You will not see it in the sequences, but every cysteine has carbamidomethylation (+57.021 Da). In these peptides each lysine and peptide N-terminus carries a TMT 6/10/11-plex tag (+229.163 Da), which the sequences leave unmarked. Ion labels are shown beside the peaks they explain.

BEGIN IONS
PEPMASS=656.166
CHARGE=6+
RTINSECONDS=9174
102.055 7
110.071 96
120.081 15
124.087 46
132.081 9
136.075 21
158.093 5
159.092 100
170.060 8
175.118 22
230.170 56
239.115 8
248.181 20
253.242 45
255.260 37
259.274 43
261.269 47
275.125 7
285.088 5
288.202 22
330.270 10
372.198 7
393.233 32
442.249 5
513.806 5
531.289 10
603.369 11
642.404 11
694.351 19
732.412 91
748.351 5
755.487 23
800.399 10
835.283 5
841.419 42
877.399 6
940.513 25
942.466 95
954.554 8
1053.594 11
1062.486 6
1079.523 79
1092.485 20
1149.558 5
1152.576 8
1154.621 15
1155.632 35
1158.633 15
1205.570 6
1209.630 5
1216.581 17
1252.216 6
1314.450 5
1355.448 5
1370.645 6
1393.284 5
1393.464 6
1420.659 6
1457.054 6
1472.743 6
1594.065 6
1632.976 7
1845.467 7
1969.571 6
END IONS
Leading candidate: no peptide assigned
Precursor neutral mass: 3930.952 Da

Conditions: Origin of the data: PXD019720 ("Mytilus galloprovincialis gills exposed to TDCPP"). Species sampled: Mytilus galloprovincialis. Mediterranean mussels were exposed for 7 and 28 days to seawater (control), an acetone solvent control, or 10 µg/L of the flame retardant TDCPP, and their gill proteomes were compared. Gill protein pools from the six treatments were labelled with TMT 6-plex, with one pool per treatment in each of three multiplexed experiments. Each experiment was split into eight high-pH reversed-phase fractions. Sample conditions: run type: fraction series; material: gills; mixed conditions: control, solvent control (acetone) and TDCPP 10 µg/L at 7 and 28 days; extract: high pH reversed-phase peptide fraction; fraction: fraction 7. Protease for the digest: trypsin. Instrument | LTQ Orbitrap Elite.